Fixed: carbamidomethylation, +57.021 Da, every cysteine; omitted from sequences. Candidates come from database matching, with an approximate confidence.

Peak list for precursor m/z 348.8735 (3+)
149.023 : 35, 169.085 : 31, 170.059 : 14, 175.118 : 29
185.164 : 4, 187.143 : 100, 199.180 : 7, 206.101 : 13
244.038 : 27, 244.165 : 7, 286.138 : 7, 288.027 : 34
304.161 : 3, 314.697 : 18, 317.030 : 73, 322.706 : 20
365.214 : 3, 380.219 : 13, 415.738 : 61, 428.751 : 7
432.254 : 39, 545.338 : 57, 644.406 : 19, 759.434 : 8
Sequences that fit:
1) TIADVLKER (prob. 99%)
Modifications: none
Elemental formula: C45H81N13O15
Theoretical neutral mass: 1043.5975 Da
Precursor error: +1.1 ppm
Explained intensity: 57%
Bonds covered: 7 of 8
Peptide ends: one end was not made by the enzyme
Labelled peaks:
149.023 : 35 <?>, 169.085 : 31 <?>, 170.059 : 14 <?>, 175.118 : 29 <y1>
185.164 : 4 <?>, 187.143 : 100 <a2>, 199.180 : 7 <?>, 206.101 : 13 <?>
244.038 : 27 <?>, 244.165 : 7 <?>, 286.138 : 7 <internal-ADV>, 288.027 : 34 <?>
304.161 : 3 <y2>, 314.697 : 18 <?>, 317.030 : 73 <?>, 322.706 : 20 <y5++>
365.214 : 3 <?>, 380.219 : 13 <y6++>, 415.738 : 61 <y7++>, 428.751 : 7 <?>
432.254 : 39 <y3>, 545.338 : 57 <y4>, 644.406 : 19 <y5>, 759.434 : 8 <y6>

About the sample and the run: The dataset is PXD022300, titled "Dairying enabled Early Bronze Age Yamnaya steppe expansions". The sample: organism: Homo sapiens; material: dental calculus (ancient). Enzymatic digestion was performed using trypsin. Data acquired on Q Exactive HF.